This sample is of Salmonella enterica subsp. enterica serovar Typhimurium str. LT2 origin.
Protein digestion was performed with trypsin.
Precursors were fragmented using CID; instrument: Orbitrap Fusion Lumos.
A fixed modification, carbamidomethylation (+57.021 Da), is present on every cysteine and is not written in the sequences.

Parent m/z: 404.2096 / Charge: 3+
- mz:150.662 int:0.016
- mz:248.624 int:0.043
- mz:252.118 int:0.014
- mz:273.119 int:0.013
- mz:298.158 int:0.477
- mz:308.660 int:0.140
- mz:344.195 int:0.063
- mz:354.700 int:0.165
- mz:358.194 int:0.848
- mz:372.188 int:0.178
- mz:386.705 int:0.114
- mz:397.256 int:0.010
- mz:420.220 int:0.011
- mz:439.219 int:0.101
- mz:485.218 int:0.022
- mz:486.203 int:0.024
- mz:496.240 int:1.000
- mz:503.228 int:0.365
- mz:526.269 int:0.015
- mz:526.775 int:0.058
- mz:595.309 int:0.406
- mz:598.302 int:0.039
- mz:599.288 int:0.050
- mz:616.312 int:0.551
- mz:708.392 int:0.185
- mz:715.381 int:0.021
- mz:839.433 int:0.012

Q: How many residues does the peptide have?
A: Length: 11 residues.

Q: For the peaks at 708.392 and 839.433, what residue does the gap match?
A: Delta = 131.041; match: methionine (M) (residue mass 131.040).

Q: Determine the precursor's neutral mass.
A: Neutral mass = 3 × (m/z − 1.00728) = 1209.607 Da.

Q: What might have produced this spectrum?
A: SANVMLVGYEK
Confidence: 0.99

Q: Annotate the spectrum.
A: y4 at 496.240 | b6 at 616.312 | y5^2+ at 298.158 | y5 at 595.309 | b5 at 503.228 | y6 at 708.392 | b4 at 372.188 | y6^2+ at 354.700 | y3 at 439.219 | a4 at 344.195 | y9^2+ at 526.775 | b6-17 at 599.288 | y4^2+ at 248.624 | b6-18 at 598.302 | b5-17 at 486.203 | b5-18 at 485.218 | b7 at 715.381 | b3 at 273.119 | y7 at 839.433 | y7^2+ at 420.220